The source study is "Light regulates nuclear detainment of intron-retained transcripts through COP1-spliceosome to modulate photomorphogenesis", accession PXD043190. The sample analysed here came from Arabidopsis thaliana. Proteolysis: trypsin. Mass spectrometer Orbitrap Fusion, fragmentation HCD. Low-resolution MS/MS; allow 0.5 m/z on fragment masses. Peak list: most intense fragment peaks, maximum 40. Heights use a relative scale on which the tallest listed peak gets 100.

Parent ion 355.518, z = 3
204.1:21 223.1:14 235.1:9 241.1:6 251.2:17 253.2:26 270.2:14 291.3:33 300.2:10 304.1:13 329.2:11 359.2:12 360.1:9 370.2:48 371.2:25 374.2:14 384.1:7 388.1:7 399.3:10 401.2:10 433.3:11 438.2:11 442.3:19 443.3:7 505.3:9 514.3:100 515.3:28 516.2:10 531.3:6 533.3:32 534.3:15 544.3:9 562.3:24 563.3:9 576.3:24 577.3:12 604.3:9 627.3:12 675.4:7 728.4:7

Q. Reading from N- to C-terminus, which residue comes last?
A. Lysine, written K.

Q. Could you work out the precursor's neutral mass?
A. That works out to 1063.532 Da: (m/z − 1.00728) × 3.

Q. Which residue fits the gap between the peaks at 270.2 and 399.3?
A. A difference of 129.1 is observed; it matches glutamate (E), residue mass 129.0.

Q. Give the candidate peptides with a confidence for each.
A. LREDIM[Oxidation]SGK
Match probability: 99%

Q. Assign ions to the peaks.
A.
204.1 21 y2
223.1 14 unknown
235.1 9 unknown
241.1 6 unknown
251.2 17 unknown
253.2 26 b2-NH3
270.2 14 b2
291.3 33 y3
300.2 10 unknown
304.1 13 unknown
329.2 11 unknown
359.2 12 unknown
360.1 9 unknown
370.2 48 unknown
371.2 25 unknown
374.2 14 unknown
384.1 7 unknown
388.1 7 b6^2
399.3 10 b3
401.2 10 unknown
433.3 11 unknown
438.2 11 y4
442.3 19 unknown
443.3 7 unknown
505.3 9 unknown
514.3 100 b4
515.3 28 b4 13C
516.2 10 unknown
531.3 6 unknown
533.3 32 unknown
534.3 15 unknown
544.3 9 unknown
562.3 24 unknown
563.3 9 unknown
576.3 24 unknown
577.3 12 unknown
604.3 9 unknown
627.3 12 b5
675.4 7 unknown
728.4 7 unknown

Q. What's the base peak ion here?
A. The ion b4 gives the peak at m/z 514.3; it corresponds to the first 4 residues (LRED), charge 1+.

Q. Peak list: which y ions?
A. y2, y3 and y4.

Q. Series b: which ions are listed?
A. b2, b3, b4, b5 and b6.

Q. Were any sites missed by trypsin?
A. Yes: after R2 (1 in all).